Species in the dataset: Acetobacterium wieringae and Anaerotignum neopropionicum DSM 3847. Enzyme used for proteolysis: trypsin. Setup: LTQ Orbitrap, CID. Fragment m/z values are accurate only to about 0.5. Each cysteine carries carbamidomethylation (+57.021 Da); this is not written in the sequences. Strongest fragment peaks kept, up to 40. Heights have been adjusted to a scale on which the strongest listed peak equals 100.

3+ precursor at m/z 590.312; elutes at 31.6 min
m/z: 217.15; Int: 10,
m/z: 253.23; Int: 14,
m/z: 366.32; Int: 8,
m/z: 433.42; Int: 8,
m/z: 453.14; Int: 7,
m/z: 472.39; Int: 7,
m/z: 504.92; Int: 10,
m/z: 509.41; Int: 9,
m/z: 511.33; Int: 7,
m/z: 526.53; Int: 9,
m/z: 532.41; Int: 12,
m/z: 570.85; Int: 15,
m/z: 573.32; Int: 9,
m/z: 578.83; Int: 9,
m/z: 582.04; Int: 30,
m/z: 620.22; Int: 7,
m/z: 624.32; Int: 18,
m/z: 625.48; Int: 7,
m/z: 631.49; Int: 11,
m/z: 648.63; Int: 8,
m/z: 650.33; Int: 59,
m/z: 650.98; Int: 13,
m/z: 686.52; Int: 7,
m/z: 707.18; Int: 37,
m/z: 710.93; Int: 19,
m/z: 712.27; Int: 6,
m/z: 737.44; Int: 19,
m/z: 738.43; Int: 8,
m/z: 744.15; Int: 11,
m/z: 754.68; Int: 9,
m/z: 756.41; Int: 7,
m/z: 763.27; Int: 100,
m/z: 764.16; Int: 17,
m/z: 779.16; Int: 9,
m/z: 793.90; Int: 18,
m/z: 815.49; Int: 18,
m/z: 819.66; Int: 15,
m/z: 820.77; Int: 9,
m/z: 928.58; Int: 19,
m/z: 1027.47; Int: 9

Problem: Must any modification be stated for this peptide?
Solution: None to report.

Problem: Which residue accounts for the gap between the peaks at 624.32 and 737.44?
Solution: Here the gap is 113.12, a match for leucine or isoleucine (L/I) with its residue mass of 113.08.

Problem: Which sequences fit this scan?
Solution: MITKDEADKIINSYK [0.99]

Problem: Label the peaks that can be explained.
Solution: 217.15 [a2], 433.42 [y7^2+], 453.14 [b8^2+], 511.33 [y4], 526.53 [y9^2+], 573.32 [b10^2+], 582.04 [y10-H2O^2+], 624.32 [y5], 625.48 [y5 isotope], 648.63 [y11^2+], 712.27 [y12^2+], 737.44 [y6], 738.43 [y6 isotope], 763.27 [y13^2+], 819.66 [y14^2+]

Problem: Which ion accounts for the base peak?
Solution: m/z 763.27: y13^2+, the last 13 residues (TKDEADKIINSYK), charge 2+.

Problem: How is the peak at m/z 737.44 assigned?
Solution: m/z 737.44 is y6: the last 6 residues (IINSYK), charge 1+.

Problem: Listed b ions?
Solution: b8 and b10.